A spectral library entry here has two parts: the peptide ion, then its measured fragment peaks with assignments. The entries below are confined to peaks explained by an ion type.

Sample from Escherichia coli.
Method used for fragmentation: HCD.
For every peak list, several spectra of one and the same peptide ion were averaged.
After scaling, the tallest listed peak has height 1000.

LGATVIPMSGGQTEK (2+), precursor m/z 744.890
```text
[934.4283,1000] (y_9)
[242.1494,826] (b_3)
[325.1866,262] (b_4-H2O)
[424.2561,242] (b_5-H2O)
[129.1021,219] (y_1-H2O)
[1047.5137,213] (y_10)
[147.1127,188] (y_1)
[171.1127,186] (b_2)
[329.1812,145] (int GATV)
[442.2654,138] (b_5)
[414.2698,124] (a_5)
[706.3353,123] (y_7)
[619.3051,74] (y_6)
[130.0862,68] (y_1-NH3)
```
Match probability: 99%

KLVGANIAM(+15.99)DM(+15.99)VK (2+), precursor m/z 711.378
```text
[129.1025,1000] (y_1-H2O)
[679.3806,609] (p-CH4SO^2)
[1017.5031,258] (y_10-CH4SO)
[1116.5748,244] (y_11-CH4SO)
[1081.5046,209] (y_10)
[147.1130,184] (y_1)
[1180.5731,172] (y_11)
[341.2553,160] (b_3)
[726.3179,135] (y_6)
[242.1864,128] (b_2)
[323.2439,111] (b_3-H2O)
[662.3195,107] (y_6-CH4SO)
[1229.6484,100] (y_12-CH4SO)
[889.4449,92] (y_8-CH4SO)
[130.0866,88] (y_1-NH3)
[702.3738,77] (p-H2O^2)
[101.1078,76] (a_1)
[393.2191,62] (y_3)
[696.4461,62] (b_7)
[1029.5469,62] (b_10)
[515.2764,56] (b_10^2)
[469.3172,55] (b_5)
[1293.6475,53] (y_12)
[839.4121,53] (y_7)
[591.2844,53] (y_5-CH4SO)
[224.1773,52] (b_2-H2O)
[508.2495,47] (y_4)
[313.2627,42] (a_3)
```
Match probability: 99%